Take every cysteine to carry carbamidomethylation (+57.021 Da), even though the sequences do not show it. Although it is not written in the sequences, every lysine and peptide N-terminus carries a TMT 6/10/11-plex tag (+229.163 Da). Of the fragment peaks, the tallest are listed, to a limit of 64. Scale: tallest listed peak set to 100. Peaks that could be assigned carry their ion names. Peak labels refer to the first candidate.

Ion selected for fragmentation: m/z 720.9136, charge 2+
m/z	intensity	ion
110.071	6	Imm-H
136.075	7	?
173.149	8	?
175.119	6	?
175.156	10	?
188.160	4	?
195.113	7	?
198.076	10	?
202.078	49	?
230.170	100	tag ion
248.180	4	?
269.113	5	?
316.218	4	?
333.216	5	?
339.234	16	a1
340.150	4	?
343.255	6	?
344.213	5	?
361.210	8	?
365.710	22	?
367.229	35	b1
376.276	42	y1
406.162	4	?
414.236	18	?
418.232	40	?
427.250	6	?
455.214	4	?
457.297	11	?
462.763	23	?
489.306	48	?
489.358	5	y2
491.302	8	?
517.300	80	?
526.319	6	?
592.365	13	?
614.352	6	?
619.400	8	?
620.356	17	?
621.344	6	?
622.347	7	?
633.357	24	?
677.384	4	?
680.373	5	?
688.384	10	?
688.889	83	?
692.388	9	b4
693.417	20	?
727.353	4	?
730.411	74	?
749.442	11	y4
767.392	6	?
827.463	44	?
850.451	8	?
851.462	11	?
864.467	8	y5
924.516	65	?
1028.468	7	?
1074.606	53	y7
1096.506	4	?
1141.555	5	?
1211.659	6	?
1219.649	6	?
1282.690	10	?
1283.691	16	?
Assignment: HPIDEMLK
Reliability: probable, 90%
Could also be: none found
Modifications: only the fixed ones; Error: -5.9 ppm; Intensity explained: 24%; Backbone bonds with an ion: 5 of 7; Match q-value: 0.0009; Measured neutral mass: 1439.813 Da; Order taken from the database: P2-I3, E5-M6

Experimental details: The biological source of the sample is Chryseobacterium sp. P567. Recorded for this sample: strain: WX1; material: cells; time: 24 h; medium: doxycycline degradation medium. The protease used was trypsin. Note that the data were acquired on Orbitrap Exploris 480 with HCD fragmentation.